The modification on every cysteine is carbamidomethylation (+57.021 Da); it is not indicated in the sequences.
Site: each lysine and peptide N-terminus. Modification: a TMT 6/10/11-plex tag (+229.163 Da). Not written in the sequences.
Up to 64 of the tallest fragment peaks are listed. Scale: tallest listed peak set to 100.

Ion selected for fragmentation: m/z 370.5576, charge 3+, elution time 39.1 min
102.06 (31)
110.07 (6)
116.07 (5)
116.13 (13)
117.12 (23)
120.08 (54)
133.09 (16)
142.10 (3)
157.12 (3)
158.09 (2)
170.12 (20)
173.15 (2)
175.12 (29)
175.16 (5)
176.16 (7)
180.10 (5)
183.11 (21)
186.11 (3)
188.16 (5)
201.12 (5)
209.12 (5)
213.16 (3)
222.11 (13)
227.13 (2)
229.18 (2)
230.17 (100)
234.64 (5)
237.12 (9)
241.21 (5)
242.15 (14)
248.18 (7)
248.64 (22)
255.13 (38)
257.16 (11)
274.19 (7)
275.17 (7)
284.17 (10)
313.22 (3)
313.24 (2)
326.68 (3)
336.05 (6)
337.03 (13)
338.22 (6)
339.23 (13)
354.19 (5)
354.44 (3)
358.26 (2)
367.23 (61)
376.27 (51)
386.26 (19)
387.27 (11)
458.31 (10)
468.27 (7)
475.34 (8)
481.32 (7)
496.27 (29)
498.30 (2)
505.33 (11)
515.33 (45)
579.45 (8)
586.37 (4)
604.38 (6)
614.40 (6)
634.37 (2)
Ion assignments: 230.17 -> whole tag; 367.23 -> b1; 515.33 -> y5; 102.06 -> immonium E; 175.12 -> y1; 496.27 -> b2; 248.64 -> b2++; 242.15 -> internal GAL; 339.23 -> a1; 257.16 -> y2-NH3; 387.27 -> y3; 458.31 -> y4; 274.19 -> y2; 468.27 -> b7++; 614.40 -> y6; 110.07 -> immonium H; 326.68 -> b4++; 158.09 -> y1-NH3; 498.30 -> y5-NH3
Possible identities:
* HEVGALVR (confidence 99%)
Modifications: only the fixed ones
Formula: C46[13C]4H85N14[15N]O13
Calculated monoisotopic mass: 1108.6556 Da
Error: -4.1 ppm
Backbone bonds with an ion: 7 of 7
Protein: U3 small nucleolar ribonucleoprotein protein IMP4 (Imp4, Q8VHZ7)
Location: 119-126
Precursor neutral mass: 1108.651 Da

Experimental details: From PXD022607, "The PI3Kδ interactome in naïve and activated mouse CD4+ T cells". Taxon: Mus musculus. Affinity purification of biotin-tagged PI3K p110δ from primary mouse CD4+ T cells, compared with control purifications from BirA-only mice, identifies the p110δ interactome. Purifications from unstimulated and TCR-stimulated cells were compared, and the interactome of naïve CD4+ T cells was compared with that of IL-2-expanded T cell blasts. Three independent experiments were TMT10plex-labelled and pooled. The sample: material: CD4+ T cell blasts; extract: streptavidin affinity purification; mixed: p110δ-AviTag vs control pull-down, unstimulated vs TCR-stimulated. The protease used was trypsin. MS instrument: Q Exactive Plus | fragmentation: HCD.